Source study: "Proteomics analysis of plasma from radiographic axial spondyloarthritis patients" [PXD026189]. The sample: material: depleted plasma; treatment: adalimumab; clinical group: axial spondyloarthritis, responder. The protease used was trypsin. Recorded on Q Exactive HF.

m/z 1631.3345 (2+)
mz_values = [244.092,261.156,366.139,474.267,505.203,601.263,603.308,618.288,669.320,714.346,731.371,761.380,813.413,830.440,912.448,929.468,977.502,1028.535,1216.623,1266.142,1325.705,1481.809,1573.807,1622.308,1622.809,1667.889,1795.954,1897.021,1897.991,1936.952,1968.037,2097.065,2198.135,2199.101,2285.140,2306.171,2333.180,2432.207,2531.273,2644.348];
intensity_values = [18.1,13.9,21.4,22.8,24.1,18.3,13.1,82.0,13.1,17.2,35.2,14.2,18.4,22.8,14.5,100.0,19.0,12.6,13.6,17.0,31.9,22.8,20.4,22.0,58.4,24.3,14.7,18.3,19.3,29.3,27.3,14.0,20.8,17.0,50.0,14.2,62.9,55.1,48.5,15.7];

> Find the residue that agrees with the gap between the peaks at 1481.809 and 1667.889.
With a residue mass of 186.079, tryptophan (W) matches the gap of 186.080.

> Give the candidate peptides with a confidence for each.
* DQFNLIVFSTEATQWRPSLVPASAENVNK (prob. 0.99)

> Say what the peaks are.
261.156 y2+; 474.267 y4+; 603.308 y5+; 761.380 y7+; 929.468 y9+; 1028.535 y10+; 1325.705 y13+; 1481.809 y14+; 1667.889 y15+; 1795.954 y16+; 1897.021 y17+; 1968.037 y18+; 2097.065 y19+; 2198.135 y20+; 2285.140 y21+; 2432.207 y22+; 1216.623 y22++; 2531.273 y23+; 1266.142 y23++; 2644.348 y24+; 1573.807 y28++; 244.092 b2+; 505.203 b4+; 618.288 b5+; 731.371 b6+; 830.440 b7+; 977.502 b8+; 1936.952 b16+; 2333.180 b20+; 912.448 y9-NH3+; 601.263 b5-NH3+; 714.346 b6-NH3+; 813.413 b7-NH3+; 1622.308 prec-H2O++; 1622.809 prec-NH3++

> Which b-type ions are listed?
b2, b4, b5, b6, b7, b8, b16 and b20.

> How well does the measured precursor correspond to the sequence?
With a calculated m/z of 1631.3306, the error comes to +2.4 ppm.

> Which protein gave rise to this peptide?
Inter-alpha-trypsin inhibitor heavy chain H4 (ITIH4, Q14624), residues 308 to 336.